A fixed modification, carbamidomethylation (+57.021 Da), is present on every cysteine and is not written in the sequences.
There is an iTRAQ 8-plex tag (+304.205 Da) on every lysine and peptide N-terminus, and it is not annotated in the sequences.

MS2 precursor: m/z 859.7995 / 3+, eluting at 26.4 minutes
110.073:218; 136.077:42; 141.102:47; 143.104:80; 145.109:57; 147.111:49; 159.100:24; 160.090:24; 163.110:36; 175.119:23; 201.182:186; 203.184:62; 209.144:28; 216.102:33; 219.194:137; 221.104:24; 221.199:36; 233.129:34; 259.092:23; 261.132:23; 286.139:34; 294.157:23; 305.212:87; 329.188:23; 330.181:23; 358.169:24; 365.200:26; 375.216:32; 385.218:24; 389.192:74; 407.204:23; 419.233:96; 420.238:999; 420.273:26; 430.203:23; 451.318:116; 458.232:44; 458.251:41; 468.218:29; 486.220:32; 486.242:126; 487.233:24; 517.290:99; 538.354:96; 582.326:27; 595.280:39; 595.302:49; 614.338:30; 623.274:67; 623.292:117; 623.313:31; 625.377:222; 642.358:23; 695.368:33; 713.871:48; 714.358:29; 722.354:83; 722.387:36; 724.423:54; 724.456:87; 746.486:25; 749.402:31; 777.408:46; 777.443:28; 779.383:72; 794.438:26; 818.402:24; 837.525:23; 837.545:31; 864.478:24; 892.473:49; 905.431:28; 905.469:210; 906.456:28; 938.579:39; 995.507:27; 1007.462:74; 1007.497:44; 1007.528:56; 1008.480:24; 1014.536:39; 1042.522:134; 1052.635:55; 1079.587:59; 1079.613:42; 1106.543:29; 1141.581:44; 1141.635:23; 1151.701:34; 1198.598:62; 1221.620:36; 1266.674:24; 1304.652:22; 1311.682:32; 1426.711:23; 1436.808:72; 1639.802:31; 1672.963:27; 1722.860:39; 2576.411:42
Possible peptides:
- DPPYQHVGIDVNTLVSSK: high
Modified residues: only the fixed ones
Intensity explained: 53%
Measured neutral mass: 2576.377 Da
Peak annotations: y1 at 451.318; y2 at 538.354; y3 at 625.377; y4 at 724.456; y5 at 837.525; y6 at 938.579; y7 at 1052.635; y8 at 1151.701; y11 at 1436.808; y13 at 1672.963; y17++ at 1079.587; b1 at 420.238; b2 at 517.290; b3 at 614.338; b4 at 777.408; b5 at 905.469; b6 at 1042.522; b7 at 1141.581; b8 at 1198.598; b9 at 1311.682; b10 at 1426.711; b10++ at 713.871; b13-H2O at 1722.860; int(GID) at 286.139; int(HVG) at 294.157; int(PPYQH) at 623.292; int(PPYQHV) at 722.354; imm H at 110.073; imm Y at 136.077; cleaved tag at 305.212

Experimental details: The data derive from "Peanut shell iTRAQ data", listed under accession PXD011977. Species: Arachis hypogaea. The enzyme used for digestion was trypsin. Mass spectrometer used: TripleTOF 5600.